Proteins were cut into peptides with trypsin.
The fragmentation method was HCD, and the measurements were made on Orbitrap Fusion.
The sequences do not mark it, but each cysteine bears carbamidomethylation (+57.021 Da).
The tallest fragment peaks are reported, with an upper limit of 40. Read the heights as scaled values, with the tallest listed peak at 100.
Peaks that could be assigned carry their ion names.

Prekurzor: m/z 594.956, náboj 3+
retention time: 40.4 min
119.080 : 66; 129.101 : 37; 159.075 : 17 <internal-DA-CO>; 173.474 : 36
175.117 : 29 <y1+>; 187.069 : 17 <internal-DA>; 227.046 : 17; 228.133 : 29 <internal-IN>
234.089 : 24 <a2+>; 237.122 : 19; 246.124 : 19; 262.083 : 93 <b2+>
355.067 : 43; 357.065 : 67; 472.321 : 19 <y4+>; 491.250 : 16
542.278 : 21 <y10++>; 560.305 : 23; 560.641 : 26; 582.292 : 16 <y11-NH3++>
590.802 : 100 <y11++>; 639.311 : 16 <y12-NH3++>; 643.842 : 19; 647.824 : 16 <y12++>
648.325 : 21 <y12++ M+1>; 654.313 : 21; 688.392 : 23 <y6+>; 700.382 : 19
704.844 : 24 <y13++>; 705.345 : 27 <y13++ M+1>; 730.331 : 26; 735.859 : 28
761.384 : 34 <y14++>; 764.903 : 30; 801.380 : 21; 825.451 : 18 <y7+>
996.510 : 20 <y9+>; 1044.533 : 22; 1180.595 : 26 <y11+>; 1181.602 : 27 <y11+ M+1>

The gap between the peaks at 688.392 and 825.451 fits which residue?
Gap 137.059: histidine (H), residue mass 137.059.

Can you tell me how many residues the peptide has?
Peptide length = 16 residues.

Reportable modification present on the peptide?
Negative.

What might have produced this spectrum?
1. TCINNPSGNHTDALIR: firm

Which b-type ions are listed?
b2.

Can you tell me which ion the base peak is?
m/z 590.802, ion y11++, the last 11 residues (PSGNHTDALIR), charge 2+.